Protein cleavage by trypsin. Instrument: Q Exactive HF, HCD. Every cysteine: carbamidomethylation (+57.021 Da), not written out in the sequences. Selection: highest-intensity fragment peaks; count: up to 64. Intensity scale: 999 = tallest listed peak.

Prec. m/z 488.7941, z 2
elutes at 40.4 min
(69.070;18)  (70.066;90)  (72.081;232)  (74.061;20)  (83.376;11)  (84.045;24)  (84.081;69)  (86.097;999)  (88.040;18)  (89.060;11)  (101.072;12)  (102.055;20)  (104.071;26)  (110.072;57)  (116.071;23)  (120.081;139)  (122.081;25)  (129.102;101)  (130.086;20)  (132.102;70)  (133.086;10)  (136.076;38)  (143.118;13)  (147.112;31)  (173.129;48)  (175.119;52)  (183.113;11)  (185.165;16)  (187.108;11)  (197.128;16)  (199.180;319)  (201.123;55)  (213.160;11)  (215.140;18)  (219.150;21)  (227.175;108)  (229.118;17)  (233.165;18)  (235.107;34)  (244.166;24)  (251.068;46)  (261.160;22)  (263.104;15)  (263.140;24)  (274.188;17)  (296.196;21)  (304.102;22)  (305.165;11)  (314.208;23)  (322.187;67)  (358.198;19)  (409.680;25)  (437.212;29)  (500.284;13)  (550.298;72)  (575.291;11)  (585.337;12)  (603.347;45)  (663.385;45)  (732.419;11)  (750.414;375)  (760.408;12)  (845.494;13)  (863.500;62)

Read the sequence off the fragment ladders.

The precursor at m/z 488.7941, charge 2+, has a neutral mass of 975.574 Da.

y ions read from the C-terminal end; the starting point is water plus a proton (19.018):
y2 322.187: +303.169 = possibly F + R
y3 437.212: +115.025 = D
y4 550.298: +113.086 = L/I
y5 663.385: +113.087 = L/I
y6 750.414: +87.029 = S
y7 863.500: +113.086 = L/I
Spacing between the final y ion and MH+: 113.08 = L/I

Beginning at a proton (1.007), read the b ions from the N-terminus:
b2 227.175: +226.168 = tentatively L/I + L/I
b3 314.208: +87.033 = S

Sequence with mass gaps: LLSLLD(303.169 Da). L is written for L/I.

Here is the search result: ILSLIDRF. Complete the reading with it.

RF accounts for the 303.169 gap (calc. 303.170).
The peptide's calculated mass is 975.575 Da.

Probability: 0.99
Assignments: 322.187 y2; 437.212 y3; 550.298 y4; 663.385 y5; 750.414 y6; 863.500 y7; 227.175 b2; 314.208 b3; 305.165 y2-NH3; 845.494 y7-H2O; 296.196 b3-H2O; 199.180 a2; 173.129 int. LS-CO; 183.113 int. LS-H2O; 201.123 int. LS; 229.118 int. ID; 86.097 imm(L/I); 88.040 imm(D); 120.081 imm(F)